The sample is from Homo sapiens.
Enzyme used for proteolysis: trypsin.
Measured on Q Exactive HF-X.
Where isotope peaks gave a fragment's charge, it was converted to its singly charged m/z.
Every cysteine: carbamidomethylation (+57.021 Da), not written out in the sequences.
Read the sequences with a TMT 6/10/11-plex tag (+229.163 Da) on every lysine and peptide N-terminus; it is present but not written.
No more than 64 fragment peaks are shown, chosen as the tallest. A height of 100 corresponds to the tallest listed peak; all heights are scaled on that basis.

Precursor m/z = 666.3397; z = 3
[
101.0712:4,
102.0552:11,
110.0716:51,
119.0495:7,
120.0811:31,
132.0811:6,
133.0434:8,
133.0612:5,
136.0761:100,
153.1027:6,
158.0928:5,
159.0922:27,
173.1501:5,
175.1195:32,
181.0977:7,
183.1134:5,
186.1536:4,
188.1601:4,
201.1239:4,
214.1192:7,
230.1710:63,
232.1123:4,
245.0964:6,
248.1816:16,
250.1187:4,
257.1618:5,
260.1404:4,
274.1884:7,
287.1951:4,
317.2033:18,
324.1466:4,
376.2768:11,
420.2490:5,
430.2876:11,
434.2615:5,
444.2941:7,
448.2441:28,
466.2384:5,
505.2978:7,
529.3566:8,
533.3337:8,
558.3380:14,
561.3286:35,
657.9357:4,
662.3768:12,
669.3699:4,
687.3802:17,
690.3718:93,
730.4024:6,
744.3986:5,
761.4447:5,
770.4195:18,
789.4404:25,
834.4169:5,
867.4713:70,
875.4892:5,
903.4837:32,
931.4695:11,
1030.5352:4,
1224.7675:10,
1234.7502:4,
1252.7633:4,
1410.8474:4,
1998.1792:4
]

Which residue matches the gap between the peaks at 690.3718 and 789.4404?
The distance between the peaks is 99.0686, which fits the residue mass of valine (V), 99.0684.

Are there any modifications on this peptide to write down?
Yes. The peptide carries the following: oxidation on M9.

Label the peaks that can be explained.
- 175.1195: y1 +R
- 274.1884: y2 +V
- 444.2941: y4 +GI
- 558.3380: y5 +N
- 687.3802: y6 +E
- 834.4169: y7 +M[+15.9949]
- 931.4695: y8 +P
- 466.2384: y8^2
- 317.2033: b1 +S
- 448.2441: b2 +M
- 561.3286: b3 +L
- 690.3718: b4 +E
- 789.4404: b5 +V
- 903.4837: b6 +N
- 158.0928: y1-NH3
- 257.1618: y2-NH3
- 669.3699: y6-H2O
- 770.4195: y7-CH4SO
- 867.4713: y8-CH4SO
- 1030.5352: y9-CH4SO
- 420.2490: a2
- 533.3337: a3
- 662.3768: a4
- 761.4447: a5
- 875.4892: a6
- 214.1192: internal VN
- 245.0964: internal PM[+15.9949]
- 102.0552: imm(E)
- 136.0761: imm(Y)
- 230.1710: whole tag

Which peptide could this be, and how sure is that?
SMLEVNYPM[+15.9949]ENGIVR - secure, 99%

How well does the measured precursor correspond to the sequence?
From the calculated m/z, 666.3393, an error of +0.6 ppm follows.

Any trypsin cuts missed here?
None were missed.